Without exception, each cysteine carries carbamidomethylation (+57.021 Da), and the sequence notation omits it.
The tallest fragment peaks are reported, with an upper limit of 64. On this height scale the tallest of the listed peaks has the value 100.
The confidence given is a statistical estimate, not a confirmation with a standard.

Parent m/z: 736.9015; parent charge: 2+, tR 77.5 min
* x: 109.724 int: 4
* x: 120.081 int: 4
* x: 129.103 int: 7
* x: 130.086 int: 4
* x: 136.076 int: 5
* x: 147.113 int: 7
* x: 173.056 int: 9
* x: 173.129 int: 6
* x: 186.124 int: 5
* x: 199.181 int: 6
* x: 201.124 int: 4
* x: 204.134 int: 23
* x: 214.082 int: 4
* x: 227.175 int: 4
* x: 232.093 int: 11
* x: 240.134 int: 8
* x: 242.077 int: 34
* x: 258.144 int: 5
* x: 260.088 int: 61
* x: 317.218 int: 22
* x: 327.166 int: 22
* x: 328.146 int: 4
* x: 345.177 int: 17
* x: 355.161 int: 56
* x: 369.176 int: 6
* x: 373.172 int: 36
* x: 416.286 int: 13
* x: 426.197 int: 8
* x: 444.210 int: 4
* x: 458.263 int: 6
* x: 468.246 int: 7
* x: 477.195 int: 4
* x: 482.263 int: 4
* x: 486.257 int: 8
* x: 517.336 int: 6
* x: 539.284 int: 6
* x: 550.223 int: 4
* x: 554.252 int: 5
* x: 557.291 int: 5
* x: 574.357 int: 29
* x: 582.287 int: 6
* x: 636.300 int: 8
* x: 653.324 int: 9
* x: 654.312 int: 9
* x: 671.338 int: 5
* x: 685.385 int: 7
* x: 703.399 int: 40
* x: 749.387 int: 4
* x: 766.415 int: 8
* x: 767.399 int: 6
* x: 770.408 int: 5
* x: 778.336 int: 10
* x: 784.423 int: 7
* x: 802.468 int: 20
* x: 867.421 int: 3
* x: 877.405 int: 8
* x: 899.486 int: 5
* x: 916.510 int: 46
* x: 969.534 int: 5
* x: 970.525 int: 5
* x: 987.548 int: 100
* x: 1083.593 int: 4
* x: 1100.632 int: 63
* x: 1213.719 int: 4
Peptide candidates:
1. DGSIIANVEGTVLGK | near certain, 99%
Modifications: none; Chemical formula: C63H109N17O23; Error: +0.2 ppm; Explained intensity: 84%; Bonds covered: 13 of 14; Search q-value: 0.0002; Species: Segatella baroniae; Residues whose order the peaks leave open: D1-G2
Interpreted peaks: 147.113 -> y(1) | 204.134 -> y(2) | 317.218 -> y(3) | 416.286 -> y(4) | 517.336 -> y(5) | 574.357 -> y(6) | 703.399 -> y(7) | 802.468 -> y(8) | 916.510 -> y(9) | 987.548 -> y(10) | 1100.632 -> y(11) | 1213.719 -> y(12) | 173.056 -> b(2) | 260.088 -> b(3) | 373.172 -> b(4) | 486.257 -> b(5) | 557.291 -> b(6) | 671.338 -> b(7) | 770.408 -> b(8) | 129.103 -> y(1)-18 | 130.086 -> y(1)-17 | 186.124 -> y(2)-18 | 685.385 -> y(7)-18 | 899.486 -> y(9)-17 | 969.534 -> y(10)-18 | 970.525 -> y(10)-17 | 242.077 -> b(3)-18 | 355.161 -> b(4)-18 | 468.246 -> b(5)-18 | 539.284 -> b(6)-18 | 653.324 -> b(7)-18 | 654.312 -> b(7)-17 | 232.093 -> a(3) | 345.177 -> a(4) | 458.263 -> a(5) | 173.129 -> internal SI-28 | 199.181 -> internal II-28 | 201.124 -> internal SI | 227.175 -> internal II | 240.134 -> internal GSI-18 | 258.144 -> internal GSI

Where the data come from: Sample origin: Segatella baroniae B14. The sample: strain: B14; material: cells; medium: M2-B. The enzyme used for digestion was trypsin. Instrument: Q Exactive HF (fragmentation by HCD).